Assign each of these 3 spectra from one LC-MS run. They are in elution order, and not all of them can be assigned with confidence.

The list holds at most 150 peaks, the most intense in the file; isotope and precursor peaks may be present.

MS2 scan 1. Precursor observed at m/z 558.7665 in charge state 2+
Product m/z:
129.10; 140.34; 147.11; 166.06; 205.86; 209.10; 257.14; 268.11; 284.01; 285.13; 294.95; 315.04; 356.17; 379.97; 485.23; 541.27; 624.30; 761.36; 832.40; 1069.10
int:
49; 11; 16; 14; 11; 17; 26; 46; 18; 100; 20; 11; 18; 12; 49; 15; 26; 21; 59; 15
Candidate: FHAHGYQEK
How sure: high, 99%
Interpreted peaks: [(147.11, "y1"), (624.30, "y5"), (761.36, "y6"), (832.40, "y7"), (485.23, "y8^2"), (285.13, "b2"), (356.17, "b3"), (129.10, "y1-H2O"), (257.14, "a2"), (209.10, "int HA")]

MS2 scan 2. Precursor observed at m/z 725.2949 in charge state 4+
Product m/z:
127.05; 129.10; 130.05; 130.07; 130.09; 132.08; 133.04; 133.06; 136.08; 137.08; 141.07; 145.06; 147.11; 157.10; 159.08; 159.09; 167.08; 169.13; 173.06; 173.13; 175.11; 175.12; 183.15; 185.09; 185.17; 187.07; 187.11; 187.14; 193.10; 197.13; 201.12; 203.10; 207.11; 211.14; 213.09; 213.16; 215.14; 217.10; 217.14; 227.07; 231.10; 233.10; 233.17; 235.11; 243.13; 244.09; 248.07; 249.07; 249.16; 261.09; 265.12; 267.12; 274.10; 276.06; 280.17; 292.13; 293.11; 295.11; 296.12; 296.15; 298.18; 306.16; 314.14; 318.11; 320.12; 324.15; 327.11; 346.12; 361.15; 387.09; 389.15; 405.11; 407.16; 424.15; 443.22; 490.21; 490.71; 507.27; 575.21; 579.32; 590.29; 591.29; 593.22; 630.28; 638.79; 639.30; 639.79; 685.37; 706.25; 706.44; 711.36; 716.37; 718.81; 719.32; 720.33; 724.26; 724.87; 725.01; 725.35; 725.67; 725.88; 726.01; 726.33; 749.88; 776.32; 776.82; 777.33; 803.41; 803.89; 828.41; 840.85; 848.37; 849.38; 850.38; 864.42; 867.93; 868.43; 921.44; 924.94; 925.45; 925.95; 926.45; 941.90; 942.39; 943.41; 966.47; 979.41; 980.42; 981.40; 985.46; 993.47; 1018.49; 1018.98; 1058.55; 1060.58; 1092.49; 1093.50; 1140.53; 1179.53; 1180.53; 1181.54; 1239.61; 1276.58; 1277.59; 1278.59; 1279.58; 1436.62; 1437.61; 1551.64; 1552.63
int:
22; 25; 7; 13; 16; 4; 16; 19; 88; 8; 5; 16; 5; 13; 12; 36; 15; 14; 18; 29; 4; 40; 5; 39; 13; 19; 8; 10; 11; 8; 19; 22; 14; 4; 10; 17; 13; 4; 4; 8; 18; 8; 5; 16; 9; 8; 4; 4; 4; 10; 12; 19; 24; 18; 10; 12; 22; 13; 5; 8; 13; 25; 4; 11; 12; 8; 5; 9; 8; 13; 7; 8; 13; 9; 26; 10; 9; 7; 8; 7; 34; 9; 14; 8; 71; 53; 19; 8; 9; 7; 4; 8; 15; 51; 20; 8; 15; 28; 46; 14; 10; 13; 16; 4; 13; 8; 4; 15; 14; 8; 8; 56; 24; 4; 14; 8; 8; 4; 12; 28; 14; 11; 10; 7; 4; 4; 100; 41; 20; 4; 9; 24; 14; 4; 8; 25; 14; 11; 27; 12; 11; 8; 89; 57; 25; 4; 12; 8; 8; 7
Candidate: GDFSGQ(+0.98)MYETTEDC(+57.02)PSIMEQ(+0.98)FHMR
How sure: medium, 75%
Runners-up: GDFSGQMYETTEDC(+57.02)PSIMEQ(+0.98)FHMR picked at isotope +1, very low, 25%
A deamidated peptide is hard to tell from a heavier isotope of the unmodified one.
Interpreted peaks, taking the likeliest candidate: [(175.12, "y1"), (306.16, "y2"), (443.22, "y3"), (590.29, "y4"), (719.32, "y5"), (848.37, "y6"), (979.41, "y7"), (490.21, "y7^2"), (1092.49, "y8"), (1179.53, "y9"), (1276.58, "y10"), (638.79, "y10^2"), (1436.62, "y11"), (718.81, "y11^2"), (1551.64, "y12"), (776.32, "y12^2"), (840.85, "y13^2"), (941.90, "y15^2"), (173.06, "b2"), (320.12, "b3"), (407.16, "b4"), (593.22, "b6"), (630.28, "y10-NH3^2"), (389.15, "b4-H2O"), (575.21, "b6-H2O"), (706.25, "b7-H2O"), (145.06, "a2"), (292.13, "a3"), (157.10, "int PS-CO"), (159.08, "int GQ(+0.98)-CO"), (167.08, "int PS-H2O"), (173.13, "int SI-CO"), (175.11, "int TT-CO"), (185.09, "int PS"), (187.07, "int GQ(+0.98)"), (201.12, "int SI"), (203.10, "int TT"), (207.11, "int FS-CO"), (213.09, "int ET-H2O"), (217.10, "int FS-H2O"), (231.10, "int ET"), (233.10, "int Q(+0.98)M-CO"), (235.11, "int FS"), (248.07, "int DC(+57.02)-CO"), (261.09, "int Q(+0.98)M"), (265.12, "int YE-CO"), (267.12, "int MY-CO"), (276.06, "int DC(+57.02)"), (280.17, "int PSI-H2O"), (293.11, "int YE"), (295.11, "int MY"), (298.18, "int PSI"), (318.11, "int GQ(+0.98)M"), (346.12, "int TED"), (387.09, "int EDC(+57.02)-H2O"), (405.11, "int EDC(+57.02)"), (424.15, "int Q(+0.98)MY"), (133.04, "immonium C(cam)"), (136.08, "immonium Y"), (137.08, "immonium Y 13C"), (490.71, "y7^2 13C"), (591.29, "y4 13C"), (639.30, "y10^2 13C"), (639.79, "y10^2 13C2"), (720.33, "y5 13C"), (776.82, "y12^2 13C"), (777.33, "y12^2 13C2"), (849.38, "y6 13C"), (850.38, "y6 13C2"), (980.42, "y7 13C"), (1093.50, "y8 13C"), (1180.53, "y9 13C"), (1181.54, "y9 13C2"), (1277.59, "y10 13C"), (1278.59, "y10 13C2")]

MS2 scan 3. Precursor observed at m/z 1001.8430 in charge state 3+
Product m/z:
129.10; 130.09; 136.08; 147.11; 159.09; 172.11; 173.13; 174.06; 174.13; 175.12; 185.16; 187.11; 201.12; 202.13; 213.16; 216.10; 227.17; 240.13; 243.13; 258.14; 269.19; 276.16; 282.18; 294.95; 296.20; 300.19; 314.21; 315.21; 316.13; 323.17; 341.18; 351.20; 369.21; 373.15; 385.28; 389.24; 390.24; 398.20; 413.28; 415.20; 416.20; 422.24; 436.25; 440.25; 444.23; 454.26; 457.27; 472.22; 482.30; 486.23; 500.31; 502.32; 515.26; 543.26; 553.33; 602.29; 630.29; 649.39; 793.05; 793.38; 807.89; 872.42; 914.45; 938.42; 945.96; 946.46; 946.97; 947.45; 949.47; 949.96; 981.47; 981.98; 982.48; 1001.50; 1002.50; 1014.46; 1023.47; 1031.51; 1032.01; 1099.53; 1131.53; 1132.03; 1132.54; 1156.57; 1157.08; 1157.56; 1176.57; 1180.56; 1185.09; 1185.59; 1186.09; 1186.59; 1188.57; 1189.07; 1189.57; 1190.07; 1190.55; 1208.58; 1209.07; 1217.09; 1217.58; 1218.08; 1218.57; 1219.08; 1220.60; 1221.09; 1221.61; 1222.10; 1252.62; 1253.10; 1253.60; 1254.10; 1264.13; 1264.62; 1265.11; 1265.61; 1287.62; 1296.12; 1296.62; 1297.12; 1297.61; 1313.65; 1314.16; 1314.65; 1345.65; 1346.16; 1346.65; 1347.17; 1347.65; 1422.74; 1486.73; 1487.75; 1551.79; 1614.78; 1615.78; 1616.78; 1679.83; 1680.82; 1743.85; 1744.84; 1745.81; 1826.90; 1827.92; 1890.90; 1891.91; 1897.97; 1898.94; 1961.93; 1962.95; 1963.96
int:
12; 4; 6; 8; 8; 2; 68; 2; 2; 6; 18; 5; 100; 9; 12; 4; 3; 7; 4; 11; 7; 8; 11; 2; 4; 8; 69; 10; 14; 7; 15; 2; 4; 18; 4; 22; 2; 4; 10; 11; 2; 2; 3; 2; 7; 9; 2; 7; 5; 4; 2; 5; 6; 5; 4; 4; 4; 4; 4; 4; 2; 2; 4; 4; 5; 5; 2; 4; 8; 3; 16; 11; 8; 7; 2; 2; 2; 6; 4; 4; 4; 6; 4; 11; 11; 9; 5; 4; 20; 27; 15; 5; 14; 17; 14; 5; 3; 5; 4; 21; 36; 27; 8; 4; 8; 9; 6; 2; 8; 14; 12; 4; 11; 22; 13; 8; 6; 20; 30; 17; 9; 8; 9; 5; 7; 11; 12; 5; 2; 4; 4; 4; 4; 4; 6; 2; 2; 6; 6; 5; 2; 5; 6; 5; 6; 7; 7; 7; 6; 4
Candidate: SIIVSAGPW(+31.99)VAFEQSNFRGEM(+15.99)FILEK
How sure: fairly high, 85%
Interpreted peaks: [(147.11, "y1"), (276.16, "y2"), (389.24, "y3"), (502.32, "y4"), (649.39, "y5"), (1486.73, "y12"), (1614.78, "y13"), (807.89, "y13^2"), (1743.85, "y14"), (872.42, "y14^2"), (1890.90, "y15"), (945.96, "y15^2"), (1961.93, "y16"), (981.47, "y16^2"), (1188.57, "y19^2"), (1217.09, "y20^2"), (1296.12, "y22^2"), (1345.65, "y23^2"), (201.12, "b2"), (314.21, "b3"), (413.28, "b4"), (500.31, "b5"), (129.10, "y1-H2O"), (130.09, "y1-NH3"), (258.14, "y2-H2O"), (1422.74, "y12-CH4SO"), (1679.83, "y14-CH4SO"), (1826.90, "y15-CH4SO"), (949.47, "y16-CH4SO^2"), (1131.53, "y18-NH3^2"), (1156.57, "y19-CH4SO^2"), (1208.58, "y20-NH3^2"), (1313.65, "y23-CH4SO^2"), (296.20, "b3-H2O"), (482.30, "b5-H2O"), (553.33, "b6-H2O"), (1031.51, "b19-NH3^2"), (173.13, "a2"), (385.28, "a4"), (185.16, "int IV-CO"), (187.11, "int VS"), (213.16, "int IV"), (216.10, "int QS"), (227.17, "int II"), (243.13, "int LE"), (282.18, "int IVS-H2O"), (300.19, "int IVS"), (316.13, "int PW(+31.99)"), (373.15, "int GPW(+31.99)"), (415.20, "int PW(+31.99)V"), (472.22, "int GPW(+31.99)V"), (486.23, "int PW(+31.99)VA"), (159.09, "immonium W"), (174.13, "a2 13C"), (202.13, "b2 13C"), (315.21, "b3 13C"), (390.24, "y3 13C"), (416.20, "int PW(+31.99)V 13C"), (946.46, "y15^2 13C"), (946.97, "y15^2 13C2"), (981.98, "y16^2 13C"), (982.48, "y16^2 13C2"), (1032.01, "b19-NH3^2 13C"), (1132.03, "y18-NH3^2 13C"), (1157.08, "y19-CH4SO^2 13C"), (1189.07, "y19^2 13C"), (1189.57, "y19^2 13C2"), (1190.07, "y19^2 13C3"), (1209.07, "y20-NH3^2 13C"), (1217.58, "y20^2 13C"), (1218.08, "y20^2 13C2"), (1296.62, "y22^2 13C"), (1297.12, "y22^2 13C2"), (1297.61, "y22^2 13C3"), (1314.16, "y23-CH4SO^2 13C"), (1314.65, "y23-CH4SO^2 13C2"), (1346.16, "y23^2 13C"), (1346.65, "y23^2 13C2"), (1615.78, "y13 13C"), (1616.78, "y13 13C2"), (1827.92, "y15-CH4SO 13C"), (1891.91, "y15 13C"), (1962.95, "y16 13C"), (1963.96, "y16 13C2")]

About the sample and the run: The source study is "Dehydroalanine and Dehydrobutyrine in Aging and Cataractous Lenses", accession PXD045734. The material is from Homo sapiens. Sample conditions: material: lens fiber cells; extract: urea-soluble fraction; lens region: inner nucleus. Proteins were proteolysed with trypsin. The measurements used Q Exactive as the mass spectrometer and HCD for fragmentation.